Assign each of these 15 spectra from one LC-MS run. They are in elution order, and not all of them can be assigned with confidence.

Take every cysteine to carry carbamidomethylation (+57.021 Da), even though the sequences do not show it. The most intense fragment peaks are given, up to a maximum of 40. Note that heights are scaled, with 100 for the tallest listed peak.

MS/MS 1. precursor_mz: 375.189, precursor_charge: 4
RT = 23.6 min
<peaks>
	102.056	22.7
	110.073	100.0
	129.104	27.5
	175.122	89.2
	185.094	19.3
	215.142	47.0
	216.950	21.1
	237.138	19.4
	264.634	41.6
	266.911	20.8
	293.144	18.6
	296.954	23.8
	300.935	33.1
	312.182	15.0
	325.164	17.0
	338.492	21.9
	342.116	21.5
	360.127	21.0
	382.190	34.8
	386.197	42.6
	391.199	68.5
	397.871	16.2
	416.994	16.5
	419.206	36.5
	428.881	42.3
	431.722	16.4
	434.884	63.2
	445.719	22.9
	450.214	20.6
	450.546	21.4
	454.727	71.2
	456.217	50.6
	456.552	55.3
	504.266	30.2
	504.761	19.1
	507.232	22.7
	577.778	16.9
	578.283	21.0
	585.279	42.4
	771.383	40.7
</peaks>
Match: IETM(+15.99)VHSVGHSER
Reliability: very strong
Close rivals: none
Mods: oxidation on M4
From protein: Valine--tRNA ligase (valS, A0AAW9KDL0)
Position in protein: 338-350
Species: Carnobacterium maltaromaticum
Labelled peaks: 175.122 -> y1; 391.199 -> y3; 264.634 -> y4^2+; 585.279 -> y5; 293.144 -> y5^2+; 771.383 -> y7; 386.197 -> y7^2+; 454.727 -> y8^2+; 504.266 -> y9^2+; 577.778 -> y10^2+; 419.206 -> y11^3+; 445.719 -> y8-H2O^2+; 215.142 -> a2; 237.138 -> VH internal; 102.056 -> Imm-E; 110.073 -> Imm-H; 578.283 -> y10^2+ 13C

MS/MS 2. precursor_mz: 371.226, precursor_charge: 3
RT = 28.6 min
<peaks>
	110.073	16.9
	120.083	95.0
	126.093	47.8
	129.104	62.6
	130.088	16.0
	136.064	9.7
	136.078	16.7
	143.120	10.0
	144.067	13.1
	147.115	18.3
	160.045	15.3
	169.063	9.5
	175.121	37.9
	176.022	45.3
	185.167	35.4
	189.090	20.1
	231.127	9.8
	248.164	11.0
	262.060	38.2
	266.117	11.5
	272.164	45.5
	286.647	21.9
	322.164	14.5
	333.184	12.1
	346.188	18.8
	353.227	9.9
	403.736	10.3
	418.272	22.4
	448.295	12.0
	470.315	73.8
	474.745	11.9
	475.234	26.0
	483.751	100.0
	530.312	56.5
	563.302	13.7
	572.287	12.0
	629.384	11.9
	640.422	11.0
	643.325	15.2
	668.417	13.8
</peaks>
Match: DTVKHLGLTK
Reliability: strong
Close rivals: none
Mods: none
From protein: Large ribosomal subunit protein uL30 (rpmD, A0AAW9JSG0)
Position in protein: 21-30
Species: Carnobacterium maltaromaticum
Labelled peaks: 147.115 -> y1; 248.164 -> y2; 418.272 -> y4; 668.417 -> y6; 448.295 -> y8^2+; 129.104 -> y1-H2O; 130.088 -> y1-NH3; 563.302 -> b5-H2O; 189.090 -> a2; 110.073 -> Imm-H

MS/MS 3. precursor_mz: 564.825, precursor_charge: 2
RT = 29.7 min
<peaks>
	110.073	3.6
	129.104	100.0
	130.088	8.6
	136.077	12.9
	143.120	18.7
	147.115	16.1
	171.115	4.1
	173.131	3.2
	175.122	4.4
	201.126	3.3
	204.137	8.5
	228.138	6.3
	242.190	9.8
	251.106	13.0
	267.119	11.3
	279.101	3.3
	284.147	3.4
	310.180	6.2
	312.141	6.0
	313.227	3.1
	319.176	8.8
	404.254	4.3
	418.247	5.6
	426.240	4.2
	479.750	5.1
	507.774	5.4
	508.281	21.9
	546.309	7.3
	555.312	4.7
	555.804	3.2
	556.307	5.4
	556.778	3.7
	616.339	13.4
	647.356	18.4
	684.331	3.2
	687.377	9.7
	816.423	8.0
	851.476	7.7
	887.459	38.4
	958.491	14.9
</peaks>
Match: IKAEAPDSIGK
Reliability: very strong
Close rivals: none
Mods: none
From protein: Deoxyribodipyrimidine photo-lyase (RAK27_11530, A0AAW9JUL3)
Position in protein: 259-269
Species: Carnobacterium maltaromaticum
Labelled peaks: 147.115 -> y1; 204.137 -> y2; 404.254 -> y4; 616.339 -> y6; 687.377 -> y7; 816.423 -> y8; 887.459 -> y9; 508.281 -> y10^2+; 242.190 -> b2; 313.227 -> b3; 129.104 -> y1-H2O; 130.088 -> y1-NH3; 556.307 -> precursor-NH3^2+

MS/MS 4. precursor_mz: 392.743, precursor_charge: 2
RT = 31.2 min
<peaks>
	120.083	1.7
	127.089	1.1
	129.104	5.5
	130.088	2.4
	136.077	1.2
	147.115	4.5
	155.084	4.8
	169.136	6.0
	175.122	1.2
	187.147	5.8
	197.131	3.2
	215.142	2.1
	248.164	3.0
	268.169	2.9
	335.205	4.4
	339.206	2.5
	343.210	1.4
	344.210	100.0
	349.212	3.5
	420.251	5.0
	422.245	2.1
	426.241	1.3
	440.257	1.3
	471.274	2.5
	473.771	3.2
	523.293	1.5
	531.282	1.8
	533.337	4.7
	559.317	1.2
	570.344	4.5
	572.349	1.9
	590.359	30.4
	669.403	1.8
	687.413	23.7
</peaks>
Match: TLPQAVR
Reliability: strong
Close rivals: none
Mods: none
Labelled peaks: 175.122 -> y1; 570.344 -> y5; 215.142 -> b2; 440.257 -> b4; 197.131 -> b2-H2O; 422.245 -> b4-H2O; 187.147 -> a2

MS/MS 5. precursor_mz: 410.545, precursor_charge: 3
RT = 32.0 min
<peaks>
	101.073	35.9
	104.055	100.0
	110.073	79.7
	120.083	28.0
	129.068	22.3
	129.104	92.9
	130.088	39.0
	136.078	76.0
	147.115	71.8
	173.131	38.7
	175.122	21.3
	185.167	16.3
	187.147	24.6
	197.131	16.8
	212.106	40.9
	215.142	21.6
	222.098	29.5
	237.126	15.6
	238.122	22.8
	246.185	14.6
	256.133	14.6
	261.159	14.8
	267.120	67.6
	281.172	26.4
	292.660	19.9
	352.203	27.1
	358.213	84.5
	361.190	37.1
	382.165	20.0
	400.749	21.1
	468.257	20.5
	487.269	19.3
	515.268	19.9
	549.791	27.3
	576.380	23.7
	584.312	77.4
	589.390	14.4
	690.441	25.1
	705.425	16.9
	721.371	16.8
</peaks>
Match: MYTLHPEPNK
Reliability: very strong
Close rivals: none
Mods: none
From protein: Cof-type HAD-IIB family hydrolase (RAK27_16935, A0AAW9KB16)
Position in protein: 114-123
Species: Carnobacterium maltaromaticum
Labelled peaks: 147.115 -> y1; 261.159 -> y2; 358.213 -> y3; 584.312 -> y5; 292.660 -> y5^2+; 721.371 -> y6; 361.190 -> y6^2+; 468.257 -> y8^2+; 549.791 -> y9^2+; 129.104 -> y1-H2O; 130.088 -> y1-NH3; 267.120 -> a2; 187.147 -> TL-CO internal; 197.131 -> TL-H2O internal; 212.106 -> PN internal; 215.142 -> TL internal; 352.203 -> TLH internal; 515.268 -> YTLH internal; 104.055 -> Imm-M; 110.073 -> Imm-H; 136.078 -> Imm-Y

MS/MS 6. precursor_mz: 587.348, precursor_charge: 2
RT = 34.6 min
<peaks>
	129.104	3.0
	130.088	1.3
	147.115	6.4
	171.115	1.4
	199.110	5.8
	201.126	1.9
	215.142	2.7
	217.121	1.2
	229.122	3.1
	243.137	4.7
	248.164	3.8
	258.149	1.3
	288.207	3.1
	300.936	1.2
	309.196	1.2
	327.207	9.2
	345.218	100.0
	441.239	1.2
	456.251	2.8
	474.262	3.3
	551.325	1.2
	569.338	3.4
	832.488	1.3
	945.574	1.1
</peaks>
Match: VEIALNHIHK
Reliability: strong
Close rivals: none
Mods: none
From protein: Sn-glycerol-3-phosphate ABC transporter ATP-binding protein UgpC (ugpC, A0AAW9JZV2)
Position in protein: 2-11
Species: Carnobacterium maltaromaticum
Labelled peaks: 147.115 -> y1; 832.488 -> y7; 945.574 -> y8; 229.122 -> b2; 130.088 -> y1-NH3; 201.126 -> a2

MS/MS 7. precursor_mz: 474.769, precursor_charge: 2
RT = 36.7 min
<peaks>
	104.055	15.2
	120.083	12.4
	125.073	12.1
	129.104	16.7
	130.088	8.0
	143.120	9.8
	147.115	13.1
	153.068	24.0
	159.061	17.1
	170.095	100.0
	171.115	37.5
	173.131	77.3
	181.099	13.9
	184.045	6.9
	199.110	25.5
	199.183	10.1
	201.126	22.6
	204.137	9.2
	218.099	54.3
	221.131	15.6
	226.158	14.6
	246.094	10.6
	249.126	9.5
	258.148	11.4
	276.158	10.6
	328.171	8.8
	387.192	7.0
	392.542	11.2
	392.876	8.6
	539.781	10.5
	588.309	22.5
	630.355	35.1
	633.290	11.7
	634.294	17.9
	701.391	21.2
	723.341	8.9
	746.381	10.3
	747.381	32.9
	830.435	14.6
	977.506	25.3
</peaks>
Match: VANGDVVFK
Reliability: strong
Close rivals: none
Mods: none
Labelled peaks: 147.115 -> y1; 171.115 -> b2; 130.088 -> y1-NH3; 143.120 -> a2; 120.083 -> Imm-F

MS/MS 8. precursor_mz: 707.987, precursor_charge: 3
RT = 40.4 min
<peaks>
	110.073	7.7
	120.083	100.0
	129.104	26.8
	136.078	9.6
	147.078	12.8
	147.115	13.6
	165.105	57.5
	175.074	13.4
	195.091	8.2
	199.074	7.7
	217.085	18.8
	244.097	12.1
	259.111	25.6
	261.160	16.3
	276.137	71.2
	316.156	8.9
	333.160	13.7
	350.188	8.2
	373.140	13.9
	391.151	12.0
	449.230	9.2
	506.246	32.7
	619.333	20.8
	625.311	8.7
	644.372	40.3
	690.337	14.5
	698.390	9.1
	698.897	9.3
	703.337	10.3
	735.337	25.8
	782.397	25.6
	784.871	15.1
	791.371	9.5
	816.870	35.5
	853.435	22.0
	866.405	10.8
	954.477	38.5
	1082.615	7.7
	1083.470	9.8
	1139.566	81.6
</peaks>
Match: SSSEVYGETVEYHM(+15.99)FGQR
Reliability: strong
Close rivals: none
Mods: oxidation on M14
From protein: Glycerol kinase (glpK, A0AAW9JWM7)
Position in protein: 219-236
Species: Carnobacterium maltaromaticum
Labelled peaks: 791.371 -> y6; 735.337 -> y12^2+; 816.870 -> y13^2+; 866.405 -> y14^2+; 175.074 -> b2; 391.151 -> b4; 703.337 -> y12-CH4SO^2+; 784.871 -> y13-CH4SO^2+; 244.097 -> b3-H2O; 373.140 -> b4-H2O; 147.078 -> a2; 316.156 -> SEV internal; 110.073 -> Imm-H; 120.083 -> Imm-F; 136.078 -> Imm-Y
Apparently also in the isolation window: FQGQTAYLGGMNK, 2+, precursor 707.85. Ions: 147.115 -> y1; 261.160 -> y2; 276.137 -> b2; 333.160 -> b3; 506.246 -> y5; 619.333 -> y6; 782.397 -> y7; 853.435 -> y8; 1139.566 -> y11

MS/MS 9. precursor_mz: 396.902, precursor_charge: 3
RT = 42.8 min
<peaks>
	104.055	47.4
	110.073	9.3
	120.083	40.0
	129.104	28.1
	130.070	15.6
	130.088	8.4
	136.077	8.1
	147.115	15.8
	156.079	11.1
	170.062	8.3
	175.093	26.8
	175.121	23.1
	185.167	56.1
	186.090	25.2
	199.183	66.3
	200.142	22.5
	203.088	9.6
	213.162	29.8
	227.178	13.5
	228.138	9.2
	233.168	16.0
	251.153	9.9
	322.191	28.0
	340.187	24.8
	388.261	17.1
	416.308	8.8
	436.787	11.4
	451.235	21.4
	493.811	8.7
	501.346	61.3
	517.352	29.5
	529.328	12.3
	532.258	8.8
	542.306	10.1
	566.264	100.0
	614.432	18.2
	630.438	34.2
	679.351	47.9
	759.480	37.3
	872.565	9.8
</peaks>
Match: MANLEITLKR
Reliability: very strong
Close rivals: none
Mods: none
Labelled peaks: 175.121 -> y1; 416.308 -> y3; 517.352 -> y4; 630.438 -> y5; 759.480 -> y6; 872.565 -> y7; 436.787 -> y7^2+; 493.811 -> y8^2+; 529.328 -> y9^2+; 203.088 -> b2; 200.142 -> y3-NH3^2+; 175.093 -> a2; 104.055 -> Imm-M

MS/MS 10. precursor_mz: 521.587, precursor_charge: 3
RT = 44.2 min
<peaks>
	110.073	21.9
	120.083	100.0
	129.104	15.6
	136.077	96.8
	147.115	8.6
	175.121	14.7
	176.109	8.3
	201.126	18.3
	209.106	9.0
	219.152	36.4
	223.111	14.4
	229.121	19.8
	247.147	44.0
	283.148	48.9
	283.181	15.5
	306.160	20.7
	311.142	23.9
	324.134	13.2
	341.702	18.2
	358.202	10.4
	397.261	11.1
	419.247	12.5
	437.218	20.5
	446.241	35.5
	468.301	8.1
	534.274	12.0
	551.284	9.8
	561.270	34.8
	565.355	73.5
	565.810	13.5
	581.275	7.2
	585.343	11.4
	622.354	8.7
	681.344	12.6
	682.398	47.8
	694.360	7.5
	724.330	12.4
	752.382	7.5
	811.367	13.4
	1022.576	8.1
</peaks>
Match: AHDLPFASYDGVDR
Reliability: very strong
Close rivals: none
Mods: none
From protein: 3-deoxy-7-phosphoheptulonate synthase (aroF, A0AAW9JVY2)
Position in protein: 48-61
Species: Carnobacterium maltaromaticum
Labelled peaks: 175.121 -> y1; 446.241 -> y4; 561.270 -> y5; 724.330 -> y6; 811.367 -> y7; 209.106 -> b2; 324.134 -> b3; 437.218 -> b4; 534.274 -> b5; 681.344 -> b6; 752.382 -> b7; 201.126 -> DL-CO internal; 229.121 -> DL internal; 110.073 -> Imm-H; 120.083 -> Imm-F; 136.077 -> Imm-Y
Apparently also in the isolation window: YFVEAGTDIPAHIK, 3+, precursor 520.95. Ions: 147.115 -> y1; 311.142 -> b2; 397.261 -> y3; 468.301 -> y4; 565.355 -> y5; 1022.576 -> y10

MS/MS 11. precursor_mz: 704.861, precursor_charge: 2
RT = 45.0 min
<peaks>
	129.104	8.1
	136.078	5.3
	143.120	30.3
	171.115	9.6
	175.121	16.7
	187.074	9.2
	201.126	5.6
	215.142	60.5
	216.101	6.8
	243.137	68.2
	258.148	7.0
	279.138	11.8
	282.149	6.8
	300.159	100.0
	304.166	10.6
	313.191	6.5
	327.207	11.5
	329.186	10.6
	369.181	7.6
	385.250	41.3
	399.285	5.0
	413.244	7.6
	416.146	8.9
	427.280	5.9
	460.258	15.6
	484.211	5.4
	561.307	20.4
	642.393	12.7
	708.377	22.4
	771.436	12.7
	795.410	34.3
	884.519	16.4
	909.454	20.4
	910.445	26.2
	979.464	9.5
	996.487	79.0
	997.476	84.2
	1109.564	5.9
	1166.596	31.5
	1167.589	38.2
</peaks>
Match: LEGISNSFTGVER
Reliability: strong
Close rivals: none
Mods: none
From protein: Ribonuclease Y (rny, A0AAW9JNU4)
Position in protein: 446-458
Species: Carnobacterium maltaromaticum
Labelled peaks: 175.121 -> y1; 304.166 -> y2; 460.258 -> y4; 561.307 -> y5; 708.377 -> y6; 795.410 -> y7; 909.454 -> y8; 996.487 -> y9; 1109.564 -> y10; 1166.596 -> y11; 243.137 -> b2; 300.159 -> b3; 413.244 -> b4; 979.464 -> y9-NH3; 282.149 -> b3-H2O; 215.142 -> a2; 385.250 -> a4; 143.120 -> GI-CO internal; 171.115 -> GI internal; 187.074 -> EG internal; 201.126 -> IS internal; 258.148 -> GIS internal

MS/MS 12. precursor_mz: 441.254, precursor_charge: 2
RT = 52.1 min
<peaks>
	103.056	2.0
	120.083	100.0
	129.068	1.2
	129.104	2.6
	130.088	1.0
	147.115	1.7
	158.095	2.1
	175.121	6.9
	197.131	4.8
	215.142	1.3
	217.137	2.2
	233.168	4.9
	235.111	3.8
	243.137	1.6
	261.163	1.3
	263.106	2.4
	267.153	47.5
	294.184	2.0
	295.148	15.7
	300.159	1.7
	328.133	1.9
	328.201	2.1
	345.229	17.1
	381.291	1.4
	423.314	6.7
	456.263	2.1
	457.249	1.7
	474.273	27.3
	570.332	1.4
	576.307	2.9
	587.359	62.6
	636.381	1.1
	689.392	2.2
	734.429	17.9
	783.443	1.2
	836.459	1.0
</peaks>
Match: FFIEGLR
Reliability: very strong
Close rivals: none
Mods: none
Labelled peaks: 175.121 -> y1; 345.229 -> y3; 474.273 -> y4; 587.359 -> y5; 294.184 -> y5^2+; 734.429 -> y6; 295.148 -> b2; 158.095 -> y1-NH3; 328.201 -> y3-NH3; 456.263 -> y4-H2O; 457.249 -> y4-NH3; 570.332 -> y5-NH3; 267.153 -> a2; 215.142 -> IE-CO internal; 233.168 -> FI-CO internal; 243.137 -> IE internal; 261.163 -> FI internal; 300.159 -> IEG internal; 120.083 -> Imm-F

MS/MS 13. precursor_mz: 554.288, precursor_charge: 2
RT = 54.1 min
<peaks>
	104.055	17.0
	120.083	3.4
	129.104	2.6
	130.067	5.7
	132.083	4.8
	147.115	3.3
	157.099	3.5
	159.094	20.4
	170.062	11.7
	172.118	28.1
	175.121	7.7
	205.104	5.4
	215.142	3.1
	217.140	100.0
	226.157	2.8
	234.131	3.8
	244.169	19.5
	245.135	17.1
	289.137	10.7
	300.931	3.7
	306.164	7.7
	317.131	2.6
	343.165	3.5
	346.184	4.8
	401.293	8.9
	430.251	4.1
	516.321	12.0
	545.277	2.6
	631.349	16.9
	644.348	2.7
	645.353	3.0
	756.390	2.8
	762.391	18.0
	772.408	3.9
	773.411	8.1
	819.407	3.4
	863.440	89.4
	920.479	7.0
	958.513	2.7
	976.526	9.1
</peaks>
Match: MITMDDIIR
Reliability: very strong
Close rivals: none
Mods: none
From protein: Peptide deformylase (def, A0AAW9JYB0)
Position in protein: 1-9
Species: Carnobacterium maltaromaticum
Labelled peaks: 175.121 -> y1; 401.293 -> y3; 516.321 -> y4; 631.349 -> y5; 762.391 -> y6; 863.440 -> y7; 976.526 -> y8; 245.135 -> b2; 346.184 -> b3; 958.513 -> y8-H2O; 217.140 -> a2; 545.277 -> precursor-H2O^2+; 215.142 -> IT internal; 104.055 -> Imm-M

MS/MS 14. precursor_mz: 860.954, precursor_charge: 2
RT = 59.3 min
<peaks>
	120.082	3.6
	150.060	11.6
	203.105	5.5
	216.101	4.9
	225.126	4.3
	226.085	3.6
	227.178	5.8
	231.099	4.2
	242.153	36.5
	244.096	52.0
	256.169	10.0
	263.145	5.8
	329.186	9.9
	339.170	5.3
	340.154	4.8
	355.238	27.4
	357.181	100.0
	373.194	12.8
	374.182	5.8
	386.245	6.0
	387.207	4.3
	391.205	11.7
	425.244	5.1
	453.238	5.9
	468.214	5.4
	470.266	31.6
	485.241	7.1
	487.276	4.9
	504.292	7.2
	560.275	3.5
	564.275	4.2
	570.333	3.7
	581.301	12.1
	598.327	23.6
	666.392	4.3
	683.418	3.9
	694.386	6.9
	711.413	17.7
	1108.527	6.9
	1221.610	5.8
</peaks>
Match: GVVMILTEMNQMQVK
Reliability: strong
Close rivals: none
Mods: none
From protein: UDP-N-acetylenolpyruvoylglucosamine reductase (murB, A0AAW9K6B5)
Position in protein: 77-91
Species: Carnobacterium maltaromaticum
Labelled peaks: 1108.527 -> y9; 1221.610 -> y10; 256.169 -> b3; 387.207 -> b4

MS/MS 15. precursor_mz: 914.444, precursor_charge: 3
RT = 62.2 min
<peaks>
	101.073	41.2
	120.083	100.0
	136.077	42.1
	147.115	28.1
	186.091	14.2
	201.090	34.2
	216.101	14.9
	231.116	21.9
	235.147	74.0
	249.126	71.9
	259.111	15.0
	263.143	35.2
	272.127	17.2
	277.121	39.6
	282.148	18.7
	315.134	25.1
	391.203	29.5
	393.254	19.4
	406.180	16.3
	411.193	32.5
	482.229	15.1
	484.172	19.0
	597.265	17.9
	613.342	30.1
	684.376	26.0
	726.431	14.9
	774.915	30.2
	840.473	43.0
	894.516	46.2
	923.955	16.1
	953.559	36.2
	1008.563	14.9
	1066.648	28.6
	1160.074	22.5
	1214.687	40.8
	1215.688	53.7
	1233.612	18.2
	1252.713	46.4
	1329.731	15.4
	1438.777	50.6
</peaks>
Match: EFFGSSQLSQFMDQTNPLGELTHK
Reliability: weak
Close rivals: none
Labelled peaks: 147.115 -> y1; 684.376 -> y6; 894.516 -> y8; 1008.563 -> y9; 277.121 -> b2; 259.111 -> b2-H2O; 406.180 -> b3-H2O; 249.126 -> a2; 101.073 -> Imm-Q; 120.083 -> Imm-F
Apparently also in the isolation window: YVQGEGELLNLGYFVK, 2+, precursor 914.99. Ions: 263.143 -> b2; 391.203 -> b3; 393.254 -> y3; 613.342 -> y5; 726.431 -> y6; 840.473 -> y7; 953.559 -> y8; 1066.648 -> y9; 1252.713 -> y11; 1438.777 -> y13

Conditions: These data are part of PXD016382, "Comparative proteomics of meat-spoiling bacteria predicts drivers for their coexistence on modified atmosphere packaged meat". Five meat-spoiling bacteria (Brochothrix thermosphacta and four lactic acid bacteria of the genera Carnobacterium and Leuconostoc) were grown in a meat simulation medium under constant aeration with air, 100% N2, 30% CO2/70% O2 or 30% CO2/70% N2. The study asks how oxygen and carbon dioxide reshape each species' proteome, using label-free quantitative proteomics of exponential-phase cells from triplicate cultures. Sample conditions: material: bacterial cells; medium: meat simulation medium; time: exponential growth phase. Protein cleavage by trypsin. The peptide ions were fragmented by HCD; the mass spectrometer was Q Exactive HF-X.